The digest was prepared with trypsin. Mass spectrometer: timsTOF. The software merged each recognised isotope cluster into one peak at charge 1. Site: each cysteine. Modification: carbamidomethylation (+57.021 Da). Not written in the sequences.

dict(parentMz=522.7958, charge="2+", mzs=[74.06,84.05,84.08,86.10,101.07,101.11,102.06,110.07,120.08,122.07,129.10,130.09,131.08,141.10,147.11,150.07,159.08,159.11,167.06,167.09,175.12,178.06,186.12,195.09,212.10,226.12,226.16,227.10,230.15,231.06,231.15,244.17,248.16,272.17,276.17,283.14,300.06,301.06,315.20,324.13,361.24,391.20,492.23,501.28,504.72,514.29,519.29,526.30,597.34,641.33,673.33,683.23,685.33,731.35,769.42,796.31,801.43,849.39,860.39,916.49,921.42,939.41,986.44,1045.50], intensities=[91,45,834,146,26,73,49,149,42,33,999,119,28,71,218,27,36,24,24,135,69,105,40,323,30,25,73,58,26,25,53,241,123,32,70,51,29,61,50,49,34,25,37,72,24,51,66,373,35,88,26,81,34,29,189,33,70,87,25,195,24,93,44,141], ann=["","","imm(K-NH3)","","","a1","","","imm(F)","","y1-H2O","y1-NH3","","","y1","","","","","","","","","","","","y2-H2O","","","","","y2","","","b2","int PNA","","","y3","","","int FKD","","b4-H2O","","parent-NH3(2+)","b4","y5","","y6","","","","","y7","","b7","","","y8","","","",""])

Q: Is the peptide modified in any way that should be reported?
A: None to report.

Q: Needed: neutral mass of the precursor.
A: 1043.577 Da, the result of (m/z minus 1.00728) times 2.

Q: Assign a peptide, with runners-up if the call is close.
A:
* KFKDPNAPK (confidence 99%)

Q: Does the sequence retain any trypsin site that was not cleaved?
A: 2, C-terminal to K1 and K3.

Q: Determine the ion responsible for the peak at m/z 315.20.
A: The peak at m/z 315.20 is y3: the last 3 residues (APK), charge 1+.

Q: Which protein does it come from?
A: High mobility group protein B1 (Hmgb1, P63158), residues 88 to 96; number of other genes with the same peptide: 1.